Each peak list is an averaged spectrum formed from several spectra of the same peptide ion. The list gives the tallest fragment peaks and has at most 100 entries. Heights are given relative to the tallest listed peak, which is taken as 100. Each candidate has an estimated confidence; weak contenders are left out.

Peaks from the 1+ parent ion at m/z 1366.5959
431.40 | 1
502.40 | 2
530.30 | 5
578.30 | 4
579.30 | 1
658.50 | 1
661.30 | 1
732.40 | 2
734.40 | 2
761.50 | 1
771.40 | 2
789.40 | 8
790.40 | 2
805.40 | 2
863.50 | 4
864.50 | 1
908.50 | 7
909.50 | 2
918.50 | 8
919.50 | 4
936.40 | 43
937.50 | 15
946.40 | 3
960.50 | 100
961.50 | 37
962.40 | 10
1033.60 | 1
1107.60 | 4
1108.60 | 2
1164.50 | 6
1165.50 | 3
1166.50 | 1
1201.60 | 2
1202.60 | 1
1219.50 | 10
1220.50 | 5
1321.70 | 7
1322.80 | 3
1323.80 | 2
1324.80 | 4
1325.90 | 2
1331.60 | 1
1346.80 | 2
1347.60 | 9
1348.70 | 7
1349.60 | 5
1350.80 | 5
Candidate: MAGFPPGMFPWE - 0.99
Elemental formula: C66H87N13O15S2
Theoretical neutral mass: 1365.5886 Da
Bonds covered: 6 of 11
Fragment matches: {"b8": 789.40, "b8 isotope": 790.40, "y7": 863.50, "y7 isotope": 864.50, "b9-H2O": 918.50, "b9-H2O isotope": 919.50, "b9": 936.40, "b9 isotope": 937.50, "y8": 960.50, "y8 isotope": 961.50, "y9": 1107.60, "y9 isotope": 1108.60, "b11": 1219.50, "b11 isotope": 1220.50}

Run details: Biological source: Rattus norvegicus. The experiment used CID for fragmentation. Expect fragment mass errors of up to 0.5 m/z.